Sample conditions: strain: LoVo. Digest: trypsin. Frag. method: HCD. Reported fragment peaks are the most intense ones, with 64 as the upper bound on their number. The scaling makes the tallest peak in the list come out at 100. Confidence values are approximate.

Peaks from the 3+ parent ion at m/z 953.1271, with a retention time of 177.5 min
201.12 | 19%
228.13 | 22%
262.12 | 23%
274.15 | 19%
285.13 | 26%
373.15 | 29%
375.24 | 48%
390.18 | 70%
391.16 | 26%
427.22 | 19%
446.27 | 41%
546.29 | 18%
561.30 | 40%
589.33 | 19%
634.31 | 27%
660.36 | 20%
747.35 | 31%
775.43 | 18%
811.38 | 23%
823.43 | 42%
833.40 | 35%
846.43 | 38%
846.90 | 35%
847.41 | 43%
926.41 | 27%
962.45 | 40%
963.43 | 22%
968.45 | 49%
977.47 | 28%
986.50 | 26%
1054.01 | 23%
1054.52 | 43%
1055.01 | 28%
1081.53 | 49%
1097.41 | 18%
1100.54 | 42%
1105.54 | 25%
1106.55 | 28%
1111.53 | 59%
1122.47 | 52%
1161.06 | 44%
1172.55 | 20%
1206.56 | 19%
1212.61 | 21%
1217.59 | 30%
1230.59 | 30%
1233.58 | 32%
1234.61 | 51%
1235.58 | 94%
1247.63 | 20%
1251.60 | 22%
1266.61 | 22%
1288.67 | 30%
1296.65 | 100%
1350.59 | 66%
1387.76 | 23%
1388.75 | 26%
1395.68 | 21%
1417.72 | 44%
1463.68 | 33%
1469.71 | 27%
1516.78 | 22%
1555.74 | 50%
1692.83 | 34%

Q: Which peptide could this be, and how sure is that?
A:
  (carb)-SMKFVDGLMIHSGDPVNYYVDTAVR | 98%

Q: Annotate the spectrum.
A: y11 at 1296.65; b3 at 390.18; y20++ at 1111.53; y22++ at 1234.61; y14 at 1555.74; y21++ at 1161.06; y19++ isotope at 1054.52; y15++ isotope at 847.41; y9 at 1100.54; y7 at 823.43; y4 at 446.27; y5 at 561.30; y15++ at 846.90; y15 at 1692.83; b3-NH3 at 373.15; y8 at 986.50; y19++ at 1054.01; y6 at 660.36; b21++ at 1206.56

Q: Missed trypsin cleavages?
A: Missed after K3; count 1.

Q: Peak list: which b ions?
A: b3 and b21.